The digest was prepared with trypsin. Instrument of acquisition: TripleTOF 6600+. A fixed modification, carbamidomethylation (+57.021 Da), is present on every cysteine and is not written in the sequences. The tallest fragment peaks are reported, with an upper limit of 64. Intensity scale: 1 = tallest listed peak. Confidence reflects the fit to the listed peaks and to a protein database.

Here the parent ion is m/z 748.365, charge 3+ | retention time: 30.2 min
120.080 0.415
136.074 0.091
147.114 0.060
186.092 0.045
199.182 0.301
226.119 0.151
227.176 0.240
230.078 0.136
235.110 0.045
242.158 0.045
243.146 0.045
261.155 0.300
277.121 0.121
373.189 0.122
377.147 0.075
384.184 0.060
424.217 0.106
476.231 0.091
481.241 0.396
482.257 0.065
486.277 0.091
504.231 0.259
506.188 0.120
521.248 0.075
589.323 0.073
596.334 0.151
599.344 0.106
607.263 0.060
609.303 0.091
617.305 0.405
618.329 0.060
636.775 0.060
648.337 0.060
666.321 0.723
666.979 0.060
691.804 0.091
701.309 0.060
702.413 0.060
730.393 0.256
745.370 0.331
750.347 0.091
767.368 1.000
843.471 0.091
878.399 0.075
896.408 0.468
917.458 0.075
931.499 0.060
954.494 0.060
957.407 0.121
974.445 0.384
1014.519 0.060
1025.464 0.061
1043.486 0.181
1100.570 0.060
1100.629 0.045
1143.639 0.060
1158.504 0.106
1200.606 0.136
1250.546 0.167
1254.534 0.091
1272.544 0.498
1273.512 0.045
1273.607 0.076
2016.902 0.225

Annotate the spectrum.
120.080 imm(F); 136.074 imm(Y); 147.114 y(1); 199.182 a(2); 226.119 int(PQ); 227.176 b(2); 230.078 int(GGD); 243.146 y(3)-H2O; 261.155 y(3); 373.189 int(PQF); 377.147 int(GGDF); 384.184 y(8) 2+; 424.217 y(4); 481.241 y(5); 609.303 y(6); 636.775 y(13) 2+; 666.321 y(7); 691.804 y(14)-H2O 2+; 730.393 b(6); 745.370 int(PQFMLQ); 750.347 y(8)-NH3; 767.368 y(8); 843.471 b(7); 878.399 y(9)-H2O; 896.408 y(9); 1025.464 y(10)-H2O; 1043.486 y(10); 1158.504 y(11); 1200.606 b(11); 1254.534 y(13)-H2O; 1272.544 y(13); 2016.902 y(19)

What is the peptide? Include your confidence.
IIPQFMLQGGDFETGQGYGGK, high

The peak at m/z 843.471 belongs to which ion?
Assignment for m/z 843.471: b(7), i.e. the first 7 residues (IIPQFML), charge 1+.

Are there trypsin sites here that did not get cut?
There are none.